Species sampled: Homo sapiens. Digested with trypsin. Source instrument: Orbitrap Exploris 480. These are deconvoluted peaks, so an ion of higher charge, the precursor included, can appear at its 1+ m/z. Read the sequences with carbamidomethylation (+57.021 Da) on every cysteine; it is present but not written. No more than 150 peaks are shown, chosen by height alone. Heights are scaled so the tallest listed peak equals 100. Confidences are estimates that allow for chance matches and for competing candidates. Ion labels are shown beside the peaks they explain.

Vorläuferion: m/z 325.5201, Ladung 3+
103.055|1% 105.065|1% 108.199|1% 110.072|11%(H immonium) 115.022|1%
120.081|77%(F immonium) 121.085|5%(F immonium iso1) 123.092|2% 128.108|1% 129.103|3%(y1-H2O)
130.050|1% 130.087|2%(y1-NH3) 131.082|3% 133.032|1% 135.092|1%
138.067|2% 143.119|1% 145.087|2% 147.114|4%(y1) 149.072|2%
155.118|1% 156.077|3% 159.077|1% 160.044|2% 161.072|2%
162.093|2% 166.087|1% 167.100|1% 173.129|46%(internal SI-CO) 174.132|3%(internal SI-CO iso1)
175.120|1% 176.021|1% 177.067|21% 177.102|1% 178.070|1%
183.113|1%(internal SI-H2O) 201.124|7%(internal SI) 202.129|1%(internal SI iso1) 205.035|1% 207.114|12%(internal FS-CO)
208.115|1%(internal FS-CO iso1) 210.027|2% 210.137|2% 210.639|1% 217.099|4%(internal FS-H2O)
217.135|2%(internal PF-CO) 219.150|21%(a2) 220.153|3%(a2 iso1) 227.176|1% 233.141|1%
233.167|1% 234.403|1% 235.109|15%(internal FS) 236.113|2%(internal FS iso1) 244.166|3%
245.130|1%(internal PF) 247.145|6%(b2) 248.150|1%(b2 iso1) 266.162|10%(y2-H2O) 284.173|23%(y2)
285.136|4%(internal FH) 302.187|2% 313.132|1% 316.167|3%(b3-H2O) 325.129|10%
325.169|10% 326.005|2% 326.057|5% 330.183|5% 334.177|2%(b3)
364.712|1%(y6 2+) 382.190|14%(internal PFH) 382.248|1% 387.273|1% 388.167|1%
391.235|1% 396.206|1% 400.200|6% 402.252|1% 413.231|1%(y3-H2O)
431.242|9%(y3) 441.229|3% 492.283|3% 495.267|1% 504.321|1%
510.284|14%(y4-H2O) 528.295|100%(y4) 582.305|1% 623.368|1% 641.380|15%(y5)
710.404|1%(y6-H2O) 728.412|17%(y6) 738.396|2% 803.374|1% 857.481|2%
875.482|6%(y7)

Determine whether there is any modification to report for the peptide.
No, there is none to report.

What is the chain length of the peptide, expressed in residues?
It contains 8 residues.

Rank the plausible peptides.
VFSIPFHK
ID confidence: 99%

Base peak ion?
At m/z 528.295 the ion is y4, which denotes the last 4 residues (PFHK), charge 1+.

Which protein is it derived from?
Integrin alpha-2 (ITGA2, P17301), residues 780 to 787.

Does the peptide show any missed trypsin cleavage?
There are none.

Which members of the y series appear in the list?
y1, y2, y3, y4, y5, y6 and y7.